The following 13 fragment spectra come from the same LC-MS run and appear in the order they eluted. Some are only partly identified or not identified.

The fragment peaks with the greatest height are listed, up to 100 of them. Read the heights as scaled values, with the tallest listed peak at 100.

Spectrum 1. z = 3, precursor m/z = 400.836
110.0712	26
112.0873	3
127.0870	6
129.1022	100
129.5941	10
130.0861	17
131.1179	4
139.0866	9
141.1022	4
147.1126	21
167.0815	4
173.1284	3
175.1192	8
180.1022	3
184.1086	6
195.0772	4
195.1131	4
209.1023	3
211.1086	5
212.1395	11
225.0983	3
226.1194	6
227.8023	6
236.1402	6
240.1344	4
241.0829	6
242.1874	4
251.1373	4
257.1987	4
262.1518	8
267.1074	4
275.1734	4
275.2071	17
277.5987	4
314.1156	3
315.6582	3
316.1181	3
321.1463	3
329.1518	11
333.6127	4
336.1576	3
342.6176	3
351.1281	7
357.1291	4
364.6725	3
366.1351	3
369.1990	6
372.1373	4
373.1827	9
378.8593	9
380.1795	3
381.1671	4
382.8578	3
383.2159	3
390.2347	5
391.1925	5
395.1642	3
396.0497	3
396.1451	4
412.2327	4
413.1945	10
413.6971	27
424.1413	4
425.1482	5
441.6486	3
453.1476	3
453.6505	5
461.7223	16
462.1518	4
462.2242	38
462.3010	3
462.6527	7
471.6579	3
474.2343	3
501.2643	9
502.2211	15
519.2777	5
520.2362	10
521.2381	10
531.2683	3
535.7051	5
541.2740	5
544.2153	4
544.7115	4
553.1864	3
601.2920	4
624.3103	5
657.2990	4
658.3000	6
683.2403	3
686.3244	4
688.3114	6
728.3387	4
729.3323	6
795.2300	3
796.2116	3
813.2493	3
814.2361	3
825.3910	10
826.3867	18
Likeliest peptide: LKEEEEDKK, carrying an iron(III) ion in place of three protons (+52.911 Da) at an undetermined site
Est. probability: 90%
Explained peaks:
y1-H2O: 129.1022
y2-NH3++: 129.5941
y1-NH3: 130.0861
y1: 147.1126
b2: 242.1874
y4-H2O++: 251.1373
y2-H2O: 257.1987
y2: 275.2071
y5-H2O++: 315.6582
y6-H2O++: 380.1795
y3: 390.2347
parent-NH3+++: 395.1642
a3: 396.1451
b3: 424.1413
y7-NH3++: 471.6579
y4-H2O: 501.2643
y4: 519.2777
y8-NH3++: 535.7051
y8++: 544.2153
b4: 553.1864

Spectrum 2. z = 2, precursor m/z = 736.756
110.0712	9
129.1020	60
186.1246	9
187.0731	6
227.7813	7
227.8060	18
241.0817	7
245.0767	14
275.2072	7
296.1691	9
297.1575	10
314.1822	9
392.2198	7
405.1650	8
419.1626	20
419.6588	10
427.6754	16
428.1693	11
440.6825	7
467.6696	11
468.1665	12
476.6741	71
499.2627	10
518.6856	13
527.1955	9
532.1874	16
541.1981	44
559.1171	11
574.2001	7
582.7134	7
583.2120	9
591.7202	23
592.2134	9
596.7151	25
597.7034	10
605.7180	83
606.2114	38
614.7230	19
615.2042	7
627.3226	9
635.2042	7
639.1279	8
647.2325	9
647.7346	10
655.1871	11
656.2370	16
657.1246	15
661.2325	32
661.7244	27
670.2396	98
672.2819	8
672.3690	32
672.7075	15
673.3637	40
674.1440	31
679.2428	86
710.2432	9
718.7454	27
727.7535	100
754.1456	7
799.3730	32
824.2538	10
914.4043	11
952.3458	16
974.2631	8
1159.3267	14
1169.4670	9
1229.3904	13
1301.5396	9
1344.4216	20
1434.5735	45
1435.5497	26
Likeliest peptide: unknown

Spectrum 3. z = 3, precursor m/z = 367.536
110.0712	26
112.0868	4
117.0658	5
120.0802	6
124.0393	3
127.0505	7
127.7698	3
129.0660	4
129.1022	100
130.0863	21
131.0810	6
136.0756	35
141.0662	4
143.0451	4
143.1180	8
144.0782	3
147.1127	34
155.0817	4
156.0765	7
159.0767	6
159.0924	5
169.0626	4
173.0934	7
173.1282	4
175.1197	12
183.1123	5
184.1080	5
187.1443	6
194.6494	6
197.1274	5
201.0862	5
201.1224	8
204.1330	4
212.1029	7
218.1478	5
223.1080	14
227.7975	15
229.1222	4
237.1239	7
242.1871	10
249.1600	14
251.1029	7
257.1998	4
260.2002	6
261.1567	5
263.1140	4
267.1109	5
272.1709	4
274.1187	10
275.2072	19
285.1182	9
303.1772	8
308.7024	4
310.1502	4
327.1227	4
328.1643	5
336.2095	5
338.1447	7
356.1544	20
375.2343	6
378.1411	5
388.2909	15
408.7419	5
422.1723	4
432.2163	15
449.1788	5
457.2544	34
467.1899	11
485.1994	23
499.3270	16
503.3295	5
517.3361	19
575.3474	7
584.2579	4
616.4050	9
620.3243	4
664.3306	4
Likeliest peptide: GS(-18.01)GTAEVELKK
Est. probability: 50%
Could also be: GSGT(-18.01)AEVELKK 40%
Explained peaks (best match):
b2: 127.0505
y1-H2O: 129.1022
y1-NH3: 130.0863
y1: 147.1127
a3: 156.0765
y3++: 194.6494
b4-H2O: 267.1109
y2: 275.2072
b4: 285.1182
y5++: 308.7024
b5-H2O: 338.1447
b5: 356.1544
y3: 388.2909
y7++: 408.7419
b6-H2O: 467.1899
b6: 485.1994
y4-H2O: 499.3270
y4: 517.3361
b7: 584.2579
y5: 616.4050

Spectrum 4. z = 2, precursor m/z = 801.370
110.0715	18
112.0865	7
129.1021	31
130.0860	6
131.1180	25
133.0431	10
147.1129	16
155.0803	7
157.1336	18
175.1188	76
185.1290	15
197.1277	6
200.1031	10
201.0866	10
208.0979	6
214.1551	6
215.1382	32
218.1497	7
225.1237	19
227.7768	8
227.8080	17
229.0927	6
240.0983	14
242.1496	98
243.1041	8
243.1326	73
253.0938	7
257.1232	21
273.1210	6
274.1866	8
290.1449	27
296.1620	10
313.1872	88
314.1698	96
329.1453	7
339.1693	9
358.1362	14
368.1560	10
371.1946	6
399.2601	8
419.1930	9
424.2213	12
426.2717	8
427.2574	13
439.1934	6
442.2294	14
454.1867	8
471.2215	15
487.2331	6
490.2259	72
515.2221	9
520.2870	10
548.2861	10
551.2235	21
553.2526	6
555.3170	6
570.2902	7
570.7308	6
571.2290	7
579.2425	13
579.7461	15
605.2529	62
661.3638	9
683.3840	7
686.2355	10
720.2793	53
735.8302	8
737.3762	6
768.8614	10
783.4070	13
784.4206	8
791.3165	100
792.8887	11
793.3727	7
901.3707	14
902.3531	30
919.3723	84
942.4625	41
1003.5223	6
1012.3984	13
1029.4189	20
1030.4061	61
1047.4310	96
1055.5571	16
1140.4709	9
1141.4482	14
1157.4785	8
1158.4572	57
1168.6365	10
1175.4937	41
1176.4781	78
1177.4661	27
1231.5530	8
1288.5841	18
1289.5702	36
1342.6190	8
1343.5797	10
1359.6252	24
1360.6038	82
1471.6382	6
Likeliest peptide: IQALQ(+0.98)QQADDAEDR
Est. probability: 45%
Could also be: IQ(+0.98)ALQQQADDAEDR 15%
Explained peaks (best match):
imm(R-NH3): 112.0865
AL-CO internal: 157.1336
y1: 175.1188
AL internal: 185.1290
QA internal: 200.1031
AE internal: 201.0866
a2: 214.1551
LQ(+0.98)-CO internal: 215.1382
b2-NH3: 225.1237
b2: 242.1496
LQ(+0.98) internal: 243.1326
QQ internal: 257.1232
y2-NH3: 273.1210
y2: 290.1449
b3-NH3: 296.1620
b3: 313.1872
ALQ(+0.98) internal: 314.1698
LQ(+0.98)Q internal: 371.1946
y3: 419.1930
b4: 426.2717
QALQ(+0.98) internal: 442.2294
y4: 490.2259
y9-H2O++: 515.2221
b5: 555.3170
y5: 605.2529
y6: 720.2793
y13-H2O++: 735.8302
y7: 791.3165
y8-H2O: 901.3707
y8-NH3: 902.3531
y8: 919.3723
y9-H2O: 1029.4189
y9-NH3: 1030.4061
y9: 1047.4310
y10-H2O: 1158.4572
y10: 1176.4781
y11: 1289.5702
y12-NH3: 1343.5797
y12: 1360.6038
y13-NH3: 1471.6382

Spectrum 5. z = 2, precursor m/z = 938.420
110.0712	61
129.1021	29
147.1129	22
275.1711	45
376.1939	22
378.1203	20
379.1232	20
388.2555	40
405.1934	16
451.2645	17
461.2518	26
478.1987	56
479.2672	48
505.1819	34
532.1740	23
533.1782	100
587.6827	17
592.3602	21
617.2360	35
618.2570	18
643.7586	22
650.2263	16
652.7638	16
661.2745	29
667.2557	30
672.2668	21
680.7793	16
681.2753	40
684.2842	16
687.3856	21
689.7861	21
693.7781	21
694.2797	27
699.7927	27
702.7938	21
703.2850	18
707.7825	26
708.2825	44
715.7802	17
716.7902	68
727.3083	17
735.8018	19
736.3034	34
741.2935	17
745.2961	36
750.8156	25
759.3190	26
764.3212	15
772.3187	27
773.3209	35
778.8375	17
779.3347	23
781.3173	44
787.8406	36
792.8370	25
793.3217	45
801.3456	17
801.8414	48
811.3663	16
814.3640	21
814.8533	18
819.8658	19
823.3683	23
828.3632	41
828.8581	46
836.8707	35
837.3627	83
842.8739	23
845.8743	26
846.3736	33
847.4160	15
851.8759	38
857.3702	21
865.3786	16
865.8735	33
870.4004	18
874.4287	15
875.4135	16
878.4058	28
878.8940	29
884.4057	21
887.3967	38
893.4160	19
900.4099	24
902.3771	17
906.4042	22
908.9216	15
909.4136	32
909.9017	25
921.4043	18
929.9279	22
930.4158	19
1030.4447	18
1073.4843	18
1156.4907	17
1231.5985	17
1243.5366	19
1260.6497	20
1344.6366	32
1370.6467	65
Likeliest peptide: EIVHIQAGQC(+57.02)GNQIGAK, carrying an iron(III) ion in place of three protons (+52.911 Da) at an undetermined site
Est. probability: 20%
Could also be: EIVHLQAGQC(+57.02)GNQIGAK plus an iron(III) ion in place of three protons (+52.911 Da), site not determined 20%
Explained peaks (best match):
imm(H): 110.0712
y1-H2O: 129.1021
y1: 147.1129
y3: 275.1711
y4: 388.2555
b4: 532.1740
b12-NH3++: 672.2668
b12++: 680.7793
y7: 687.3856
b13-H2O++: 735.8018
b13-NH3++: 736.3034
b6: 773.3209
b14-NH3++: 792.8370
b14++: 801.3456
y8: 847.4160
b16++: 865.3786
b16++ isotope: 865.8735
parent-NH3++: 929.9279
y12: 1231.5985

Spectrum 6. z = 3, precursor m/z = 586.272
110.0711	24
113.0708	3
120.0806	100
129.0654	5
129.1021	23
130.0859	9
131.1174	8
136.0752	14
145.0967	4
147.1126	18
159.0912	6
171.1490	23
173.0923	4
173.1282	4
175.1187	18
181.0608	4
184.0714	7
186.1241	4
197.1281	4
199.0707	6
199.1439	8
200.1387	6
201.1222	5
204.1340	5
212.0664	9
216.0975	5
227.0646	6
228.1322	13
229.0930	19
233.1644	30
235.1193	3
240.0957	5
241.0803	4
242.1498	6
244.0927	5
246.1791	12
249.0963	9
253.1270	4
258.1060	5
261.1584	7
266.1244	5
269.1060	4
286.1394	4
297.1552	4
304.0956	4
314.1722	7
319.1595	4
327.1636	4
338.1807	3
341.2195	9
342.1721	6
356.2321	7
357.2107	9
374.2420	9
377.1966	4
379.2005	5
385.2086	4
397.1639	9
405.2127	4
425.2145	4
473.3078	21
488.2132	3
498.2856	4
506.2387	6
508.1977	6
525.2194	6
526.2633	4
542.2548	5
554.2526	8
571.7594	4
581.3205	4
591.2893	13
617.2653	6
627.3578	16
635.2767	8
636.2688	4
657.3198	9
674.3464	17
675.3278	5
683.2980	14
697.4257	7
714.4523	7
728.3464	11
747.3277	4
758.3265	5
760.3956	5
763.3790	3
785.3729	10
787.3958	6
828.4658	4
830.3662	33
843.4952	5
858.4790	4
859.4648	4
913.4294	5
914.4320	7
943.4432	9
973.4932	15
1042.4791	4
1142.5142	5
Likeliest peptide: LQDEIQNMKEEMAR with a sodium ion in place of a proton (+21.982 Da) (unlocalised)
Est. probability: 40%
Explained peaks:
y1: 175.1187
b2: 242.1498
y3: 377.1966
y4: 506.2387
b4: 508.1977
y5-H2O: 617.2653
y5: 635.2767
b12-H2O++: 747.3277
y12++: 758.3265
y6: 763.3790

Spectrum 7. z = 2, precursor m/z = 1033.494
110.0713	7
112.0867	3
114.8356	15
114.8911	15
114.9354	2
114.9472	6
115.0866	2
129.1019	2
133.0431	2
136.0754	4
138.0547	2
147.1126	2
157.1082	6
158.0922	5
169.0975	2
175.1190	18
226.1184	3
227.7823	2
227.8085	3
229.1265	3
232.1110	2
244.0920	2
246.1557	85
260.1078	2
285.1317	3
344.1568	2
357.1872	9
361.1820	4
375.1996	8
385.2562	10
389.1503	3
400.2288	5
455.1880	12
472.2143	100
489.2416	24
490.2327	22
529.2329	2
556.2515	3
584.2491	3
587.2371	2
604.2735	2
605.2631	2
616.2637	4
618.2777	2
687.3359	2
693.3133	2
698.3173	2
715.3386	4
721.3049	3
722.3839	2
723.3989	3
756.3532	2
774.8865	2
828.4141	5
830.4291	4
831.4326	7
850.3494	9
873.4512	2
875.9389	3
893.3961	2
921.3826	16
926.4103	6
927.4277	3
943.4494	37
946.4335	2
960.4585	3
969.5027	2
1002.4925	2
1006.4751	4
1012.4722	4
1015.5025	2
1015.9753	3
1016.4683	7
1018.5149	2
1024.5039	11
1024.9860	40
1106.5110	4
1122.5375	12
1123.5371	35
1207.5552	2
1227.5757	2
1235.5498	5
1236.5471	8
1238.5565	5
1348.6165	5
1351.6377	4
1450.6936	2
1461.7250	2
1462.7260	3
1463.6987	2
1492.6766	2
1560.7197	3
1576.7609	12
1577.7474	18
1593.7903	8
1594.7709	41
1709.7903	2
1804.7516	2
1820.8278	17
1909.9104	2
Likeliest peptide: RAEDGSVIDYELIDQ(+0.98)DAR
Est. probability: 60%
Explained peaks:
imm(R-NH3): 112.0867
imm(Y): 136.0754
y1-H2O: 157.1082
y1-NH3: 158.0922
y1: 175.1190
y2-NH3: 229.1265
y2: 246.1557
y3-NH3: 344.1568
b3: 357.1872
y3: 361.1820
b4-NH3: 455.1880
b4: 472.2143
y4: 490.2327
b5: 529.2329
y5-H2O: 587.2371
y5: 605.2631
b6: 616.2637
b11++: 618.2777
b7-NH3: 698.3173
b7: 715.3386
b8: 828.4141
y7: 831.4326
b9-NH3: 926.4103
b9: 943.4494
b17++: 946.4335
y8: 960.4585
parent-NH3++: 1024.9860
b10: 1106.5110
y9: 1123.5371
a11: 1207.5552
b11: 1235.5498
y10: 1238.5565
b12: 1348.6165
y11: 1351.6377
y12: 1450.6936
b13: 1461.7250
b13 isotope: 1462.7260
b14: 1576.7609
y14-NH3: 1577.7474
y14: 1594.7709
y15: 1709.7903
b16: 1820.8278

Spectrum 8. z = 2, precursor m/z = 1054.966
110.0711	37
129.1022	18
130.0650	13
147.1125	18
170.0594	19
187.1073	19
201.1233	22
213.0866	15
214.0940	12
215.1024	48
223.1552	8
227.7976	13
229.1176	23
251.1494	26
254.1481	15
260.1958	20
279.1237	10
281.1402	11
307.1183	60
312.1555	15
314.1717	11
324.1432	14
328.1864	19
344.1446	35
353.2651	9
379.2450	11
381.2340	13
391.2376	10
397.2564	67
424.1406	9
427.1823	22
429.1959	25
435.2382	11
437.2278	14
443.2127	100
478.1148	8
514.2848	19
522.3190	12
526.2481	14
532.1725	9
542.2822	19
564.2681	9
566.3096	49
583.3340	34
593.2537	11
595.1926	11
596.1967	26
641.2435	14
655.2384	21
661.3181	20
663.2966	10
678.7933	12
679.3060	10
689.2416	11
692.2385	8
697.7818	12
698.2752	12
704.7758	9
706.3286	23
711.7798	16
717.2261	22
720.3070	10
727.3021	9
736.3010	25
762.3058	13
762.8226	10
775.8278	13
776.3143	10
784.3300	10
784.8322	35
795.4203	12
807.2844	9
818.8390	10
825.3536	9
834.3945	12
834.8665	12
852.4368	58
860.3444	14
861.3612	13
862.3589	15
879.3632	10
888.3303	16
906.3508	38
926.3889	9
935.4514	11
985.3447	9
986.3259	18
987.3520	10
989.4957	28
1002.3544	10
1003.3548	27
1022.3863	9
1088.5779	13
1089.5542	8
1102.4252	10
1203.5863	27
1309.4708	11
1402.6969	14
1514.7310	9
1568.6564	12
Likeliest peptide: VDIDVPDVDVHGPDWHLK + an iron(III) ion in place of three protons (+52.911 Da) (site open)
Est. probability: 90%
Explained peaks:
imm(H): 110.0711
y1-H2O: 129.1022
y1: 147.1125
a2: 187.1073
b2: 215.1024
y2: 260.1958
VPD internal: 312.1555
VDV internal: 314.1717
b3: 328.1864
y3-H2O: 379.2450
y3: 397.2564
PDVD internal: 427.1823
DVDV internal: 429.1959
WHL internal: 437.2278
b4-H2O: 478.1148
PDVDV internal: 526.2481
y4-NH3: 566.3096
y4: 583.3340
b5: 595.1926
b6: 692.2385
y6: 795.4203
b7: 807.2844
y7: 852.4368
b8-H2O: 888.3303
b8: 906.3508
y8: 989.4957
b9-H2O: 1003.3548
y9: 1088.5779
b10-H2O: 1102.4252
y10: 1203.5863
y13: 1514.7310

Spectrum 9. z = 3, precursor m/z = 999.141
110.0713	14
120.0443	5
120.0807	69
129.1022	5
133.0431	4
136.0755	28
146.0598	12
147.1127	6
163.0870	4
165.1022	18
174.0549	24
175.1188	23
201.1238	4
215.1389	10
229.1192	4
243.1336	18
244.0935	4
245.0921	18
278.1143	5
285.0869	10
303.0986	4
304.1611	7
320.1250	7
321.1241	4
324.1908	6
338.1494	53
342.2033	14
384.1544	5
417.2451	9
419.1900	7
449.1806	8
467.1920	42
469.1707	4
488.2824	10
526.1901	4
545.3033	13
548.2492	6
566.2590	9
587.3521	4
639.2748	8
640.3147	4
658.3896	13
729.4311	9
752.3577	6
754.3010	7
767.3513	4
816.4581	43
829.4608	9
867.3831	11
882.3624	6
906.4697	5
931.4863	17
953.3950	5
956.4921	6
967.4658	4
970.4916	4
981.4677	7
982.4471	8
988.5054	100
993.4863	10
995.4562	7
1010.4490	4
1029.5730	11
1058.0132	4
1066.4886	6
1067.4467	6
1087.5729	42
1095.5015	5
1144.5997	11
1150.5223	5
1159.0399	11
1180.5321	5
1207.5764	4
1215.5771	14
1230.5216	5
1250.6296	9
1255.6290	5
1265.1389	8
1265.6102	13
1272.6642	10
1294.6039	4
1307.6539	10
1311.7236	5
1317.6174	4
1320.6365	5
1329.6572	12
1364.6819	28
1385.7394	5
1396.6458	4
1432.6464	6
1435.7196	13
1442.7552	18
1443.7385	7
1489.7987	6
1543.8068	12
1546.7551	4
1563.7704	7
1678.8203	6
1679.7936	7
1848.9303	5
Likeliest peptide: FW(+3.99)EVISDEHGIDQAGGYVGDSALQLER
Est. probability: 90%
Monoisotopic mass: 2994.3995 Da; Cleavages seen: 23 of 26; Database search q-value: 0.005; Order not shown by the fragments: F1-W2, S6-D7, G10-I11
Explained peaks:
imm(H): 110.0713
imm(F): 120.0807
imm(Y): 136.0755
y1: 175.1188
IS internal: 201.1238
LE-CO internal: 215.1389
EV internal: 229.1192
LE internal: 243.1336
DQ internal: 244.0935
GGY internal: 278.1143
y2: 304.1611
W(+3.99)E internal: 320.1250
EVI-H2O internal: 324.1908
b2: 338.1494
EVI internal: 342.2033
y3: 417.2451
W(+3.99)EV internal: 419.1900
b3-H2O: 449.1806
b3: 467.1920
SDEH internal: 469.1707
y4: 545.3033
b4-H2O: 548.2492
b4: 566.2590
y5: 658.3896
y6: 729.4311
y7: 816.4581
y8: 931.4863
y9-H2O: 970.4916
a8: 982.4471
y9: 988.5054
y19++: 993.4863
b18-H2O++: 995.4562
b8: 1010.4490
y20++: 1058.0132
y10: 1087.5729
y22-NH3++: 1150.5223
y22++: 1159.0399
y23++: 1215.5771
y11: 1250.6296
y12: 1307.6539
b11: 1317.6174
y25-H2O++: 1320.6365
y25++: 1329.6572
y13: 1364.6819
b12: 1432.6464
y14: 1435.7196
y15-NH3: 1546.7551
y15: 1563.7704
y16: 1678.8203
y18: 1848.9303

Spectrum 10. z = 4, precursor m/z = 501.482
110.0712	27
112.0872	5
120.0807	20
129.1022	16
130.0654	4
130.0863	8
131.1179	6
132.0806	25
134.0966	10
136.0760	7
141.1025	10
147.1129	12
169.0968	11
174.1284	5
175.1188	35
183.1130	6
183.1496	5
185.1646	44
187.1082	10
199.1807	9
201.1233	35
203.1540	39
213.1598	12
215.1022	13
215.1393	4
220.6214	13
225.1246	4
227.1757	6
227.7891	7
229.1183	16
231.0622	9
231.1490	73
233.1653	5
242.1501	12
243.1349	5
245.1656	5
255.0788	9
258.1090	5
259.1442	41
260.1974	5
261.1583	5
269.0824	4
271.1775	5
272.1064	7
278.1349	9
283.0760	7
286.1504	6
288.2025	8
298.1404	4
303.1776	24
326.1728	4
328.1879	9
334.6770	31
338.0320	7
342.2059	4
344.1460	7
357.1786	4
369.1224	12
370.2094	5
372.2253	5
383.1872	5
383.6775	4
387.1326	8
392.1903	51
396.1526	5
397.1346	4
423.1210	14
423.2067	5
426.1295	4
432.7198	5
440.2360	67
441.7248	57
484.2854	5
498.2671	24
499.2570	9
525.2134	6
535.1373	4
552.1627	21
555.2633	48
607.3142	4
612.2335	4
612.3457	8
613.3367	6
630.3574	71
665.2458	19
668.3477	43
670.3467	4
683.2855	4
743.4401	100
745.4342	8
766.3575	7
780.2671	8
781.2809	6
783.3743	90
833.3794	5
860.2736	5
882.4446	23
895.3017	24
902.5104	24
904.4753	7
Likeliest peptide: LQQELDDLLVDLDHQR and an iron(III) ion in place of three protons (+52.911 Da), position not fixed by the fragments
Est. probability: 90%
Explained peaks:
imm(H): 110.0712
imm(R-NH3): 112.0872
y1: 175.1188
LV-CO internal: 185.1646
VD-CO internal: 187.1082
LL-CO internal: 199.1807
LD-CO internal: 201.1233
LV internal: 213.1598
VD internal: 215.1022
y3++: 220.6214
b2-NH3: 225.1246
LL internal: 227.1757
LD internal: 229.1183
DD internal: 231.0622
b2: 242.1501
y4++: 278.1349
y2-NH3: 286.1504
y2: 303.1776
LVD internal: 328.1879
y5++: 334.6770
LDD internal: 344.1460
b3: 370.2094
y6-H2O++: 383.1872
y6-NH3++: 383.6775
y6++: 392.1903
y3-NH3: 423.2067
y7-H2O++: 432.7198
y3: 440.2360
y7++: 441.7248
y8++: 498.2671
b4-NH3: 535.1373
b4: 552.1627
y4: 555.2633
b5: 665.2458
y5: 668.3477
b6: 780.2671
y6: 783.3743
y7: 882.4446
b7: 895.3017

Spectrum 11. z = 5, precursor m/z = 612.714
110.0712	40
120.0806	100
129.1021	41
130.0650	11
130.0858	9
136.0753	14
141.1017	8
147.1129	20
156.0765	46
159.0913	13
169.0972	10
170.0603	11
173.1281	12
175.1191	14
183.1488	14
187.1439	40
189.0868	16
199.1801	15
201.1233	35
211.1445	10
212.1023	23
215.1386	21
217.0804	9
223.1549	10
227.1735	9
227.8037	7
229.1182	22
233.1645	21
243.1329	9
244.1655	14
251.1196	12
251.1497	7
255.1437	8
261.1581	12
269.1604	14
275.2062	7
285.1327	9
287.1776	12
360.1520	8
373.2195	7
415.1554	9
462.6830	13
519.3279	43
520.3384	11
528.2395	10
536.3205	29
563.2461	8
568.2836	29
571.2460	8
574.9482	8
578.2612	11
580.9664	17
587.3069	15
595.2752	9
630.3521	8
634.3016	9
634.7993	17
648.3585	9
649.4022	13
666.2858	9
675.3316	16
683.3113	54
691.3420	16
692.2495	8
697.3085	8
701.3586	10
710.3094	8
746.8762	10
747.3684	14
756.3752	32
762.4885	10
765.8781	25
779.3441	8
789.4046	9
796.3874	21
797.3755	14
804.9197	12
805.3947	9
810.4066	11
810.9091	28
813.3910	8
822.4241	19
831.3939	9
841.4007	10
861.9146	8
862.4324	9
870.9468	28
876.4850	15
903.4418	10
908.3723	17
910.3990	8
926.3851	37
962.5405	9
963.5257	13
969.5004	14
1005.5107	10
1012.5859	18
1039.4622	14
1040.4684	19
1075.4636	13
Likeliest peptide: unidentified

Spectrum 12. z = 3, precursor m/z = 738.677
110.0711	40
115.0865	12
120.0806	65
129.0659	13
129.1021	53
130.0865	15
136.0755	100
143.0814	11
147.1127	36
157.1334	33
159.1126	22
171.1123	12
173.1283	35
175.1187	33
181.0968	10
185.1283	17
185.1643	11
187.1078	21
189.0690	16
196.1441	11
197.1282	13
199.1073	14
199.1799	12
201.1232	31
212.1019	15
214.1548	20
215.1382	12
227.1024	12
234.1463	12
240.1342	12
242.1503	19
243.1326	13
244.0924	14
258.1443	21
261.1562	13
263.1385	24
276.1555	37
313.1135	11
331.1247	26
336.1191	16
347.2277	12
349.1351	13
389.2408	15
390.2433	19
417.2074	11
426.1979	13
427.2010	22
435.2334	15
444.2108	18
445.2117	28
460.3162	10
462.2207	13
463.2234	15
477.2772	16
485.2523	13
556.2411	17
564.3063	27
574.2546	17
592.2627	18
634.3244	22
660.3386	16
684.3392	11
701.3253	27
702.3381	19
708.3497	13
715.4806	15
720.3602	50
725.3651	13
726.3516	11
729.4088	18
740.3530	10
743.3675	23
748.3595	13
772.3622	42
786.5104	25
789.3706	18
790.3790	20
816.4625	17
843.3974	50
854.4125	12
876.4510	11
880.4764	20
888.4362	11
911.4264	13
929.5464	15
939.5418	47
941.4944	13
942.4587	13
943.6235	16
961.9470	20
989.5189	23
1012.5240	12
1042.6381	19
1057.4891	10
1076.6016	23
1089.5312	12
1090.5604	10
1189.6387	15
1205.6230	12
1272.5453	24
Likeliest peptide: AGYTDQVVIGMDVAASEFYR with a sodium ion in place of a proton (+21.982 Da) (unlocalised)
Est. probability: 90%
Explained peaks:
imm(F): 120.0806
b2: 129.0659
imm(Y): 136.0755
y1: 175.1187
VAA internal: 242.1503
y3++: 243.1326
y8-NH3++: 463.2234
y3: 485.2523
y5: 701.3253
y13-H2O++: 720.3602
y6: 772.3622
y7: 843.3974
y16++: 911.4264
y8: 942.4587
y17++: 961.9470
y9: 1057.4891
b12: 1272.5453

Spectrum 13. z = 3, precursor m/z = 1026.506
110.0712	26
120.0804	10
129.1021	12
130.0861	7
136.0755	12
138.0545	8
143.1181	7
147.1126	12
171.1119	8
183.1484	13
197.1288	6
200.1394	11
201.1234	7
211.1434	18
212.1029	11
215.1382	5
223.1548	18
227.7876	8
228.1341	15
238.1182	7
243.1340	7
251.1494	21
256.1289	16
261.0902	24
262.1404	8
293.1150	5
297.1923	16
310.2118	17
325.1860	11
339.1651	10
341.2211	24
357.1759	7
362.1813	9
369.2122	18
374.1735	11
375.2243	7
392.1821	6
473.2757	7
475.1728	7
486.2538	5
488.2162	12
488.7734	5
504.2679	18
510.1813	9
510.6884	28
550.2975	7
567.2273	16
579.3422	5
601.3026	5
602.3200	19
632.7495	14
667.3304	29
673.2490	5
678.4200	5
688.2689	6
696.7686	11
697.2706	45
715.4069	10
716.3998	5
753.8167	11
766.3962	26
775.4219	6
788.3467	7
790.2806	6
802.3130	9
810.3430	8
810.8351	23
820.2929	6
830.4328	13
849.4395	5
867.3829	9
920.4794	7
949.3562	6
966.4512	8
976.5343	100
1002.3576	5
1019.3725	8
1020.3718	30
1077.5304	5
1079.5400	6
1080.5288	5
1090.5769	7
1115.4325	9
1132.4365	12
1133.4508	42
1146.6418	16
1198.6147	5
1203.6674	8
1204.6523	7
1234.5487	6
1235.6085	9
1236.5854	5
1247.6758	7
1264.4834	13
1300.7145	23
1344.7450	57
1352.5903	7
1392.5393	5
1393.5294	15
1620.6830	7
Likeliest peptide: HLEGLSEEAIM(+15.99)ELNLPTGIPIVYELDK + a calcium ion in place of two protons (+37.947 Da) (site open)
Est. probability: 90%
Explained peaks:
imm(H): 110.0712
y1-H2O: 129.1021
y1-NH3: 130.0861
imm(Y): 136.0755
y1: 147.1126
a2: 223.1548
PTG-H2O internal: 238.1182
b2: 251.1494
PTG internal: 256.1289
y2: 262.1404
PIV internal: 310.2118
NLP internal: 325.1860
b3-H2O: 362.1813
LPTG internal: 369.2122
VYE-H2O internal: 374.1735
y3: 375.2243
VYE internal: 392.1821
PIVY internal: 473.2757
y4-H2O: 486.2538
y8++: 488.7734
y4: 504.2679
b5: 550.2975
PIVYE internal: 602.3200
y5: 667.3304
b12-H2O++: 688.2689
b12++: 697.2706
b13++: 753.8167
y6: 766.3962
b14++: 810.8351
b15++: 867.3829
b9: 966.4512
y8: 976.5343
b10: 1079.5400
y10: 1146.6418
y11: 1247.6758
y12: 1344.7450
b14: 1620.6830

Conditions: The material is from Mus musculus. The protein sample was treated with trypsin for digestion. MS2 spectra: HCD, acquired on Orbitrap Exploris 480.